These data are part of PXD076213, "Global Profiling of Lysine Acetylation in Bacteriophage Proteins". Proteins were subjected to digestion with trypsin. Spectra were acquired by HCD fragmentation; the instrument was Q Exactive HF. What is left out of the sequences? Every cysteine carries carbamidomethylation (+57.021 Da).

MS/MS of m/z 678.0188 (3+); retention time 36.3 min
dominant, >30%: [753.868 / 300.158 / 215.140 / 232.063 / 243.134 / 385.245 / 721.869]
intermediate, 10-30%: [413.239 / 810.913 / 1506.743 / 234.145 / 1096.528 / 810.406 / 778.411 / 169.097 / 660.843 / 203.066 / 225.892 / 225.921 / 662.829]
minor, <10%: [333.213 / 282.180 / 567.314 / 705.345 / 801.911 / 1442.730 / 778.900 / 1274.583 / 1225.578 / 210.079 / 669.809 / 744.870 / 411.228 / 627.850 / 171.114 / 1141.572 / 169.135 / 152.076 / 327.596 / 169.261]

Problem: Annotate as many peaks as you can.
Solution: 234.145 y2 +SK, 333.213 y3 +V, 567.314 y5 +AY, 1096.528 y10, 669.809 y12 2+ +LE, 705.345 y13 2+ +A, 1506.743 y14 +P, 753.868 y14 2+, 810.406 y15 2+ +I, 243.134 b2 +IE, 300.158 b3 +G, 413.239 b4 +I, 1442.730 y14-CH4SO, 721.869 y14-CH4SO 2+, 744.870 y14-H2O 2+, 778.411 y15-CH4SO 2+, 801.911 y15-NH3 2+, 215.140 a2, 385.245 a4, 169.097 int(PA), 171.114 int(GI), 282.180 int(IPA), 810.913 y15 2+ isotope

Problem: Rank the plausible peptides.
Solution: IEGIIPALESSHAM[Oxidation]AYVSK
Match confidence: 99%

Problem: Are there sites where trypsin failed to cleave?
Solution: There are none.